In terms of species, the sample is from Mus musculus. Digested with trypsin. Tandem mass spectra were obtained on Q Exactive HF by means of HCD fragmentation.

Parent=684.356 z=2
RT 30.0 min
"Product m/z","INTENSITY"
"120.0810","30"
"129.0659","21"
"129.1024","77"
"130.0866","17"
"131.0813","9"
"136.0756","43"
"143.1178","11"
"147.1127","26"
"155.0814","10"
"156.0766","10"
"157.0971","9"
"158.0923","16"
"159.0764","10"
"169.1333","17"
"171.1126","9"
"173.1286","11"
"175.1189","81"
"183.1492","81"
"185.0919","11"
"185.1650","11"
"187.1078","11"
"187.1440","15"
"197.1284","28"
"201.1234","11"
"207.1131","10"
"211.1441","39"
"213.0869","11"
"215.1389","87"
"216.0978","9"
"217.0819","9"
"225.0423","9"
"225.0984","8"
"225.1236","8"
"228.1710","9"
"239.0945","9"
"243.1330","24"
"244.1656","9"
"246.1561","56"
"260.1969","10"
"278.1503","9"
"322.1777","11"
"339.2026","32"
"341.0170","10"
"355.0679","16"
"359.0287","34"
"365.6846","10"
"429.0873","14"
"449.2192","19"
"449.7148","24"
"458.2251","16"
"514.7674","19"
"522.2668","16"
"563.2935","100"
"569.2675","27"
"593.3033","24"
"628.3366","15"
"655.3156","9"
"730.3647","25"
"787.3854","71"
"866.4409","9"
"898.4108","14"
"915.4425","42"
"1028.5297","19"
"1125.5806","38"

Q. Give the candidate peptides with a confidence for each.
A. EIPLQGHAFEAR, probability 99%

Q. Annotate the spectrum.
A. 175.1189 is y1; 246.1561 is y2; 522.2668 is y4; 593.3033 is y5; 730.3647 is y6; 365.6846 is y6++; 787.3854 is y7; 915.4425 is y8; 458.2251 is y8++; 1028.5297 is y9; 514.7674 is y9++; 1125.5806 is y10; 563.2935 is y10++; 243.1330 is b2; 158.0923 is y1-NH3; 898.4108 is y8-NH3; 449.2192 is y8-H2O++; 449.7148 is y8-NH3++; 225.1236 is b2-H2O; 322.1777 is b3-H2O; 215.1389 is a2; 183.1492 is int IP-CO; 211.1441 is int IP; 339.2026 is int PLQ; 120.0810 is imm(F)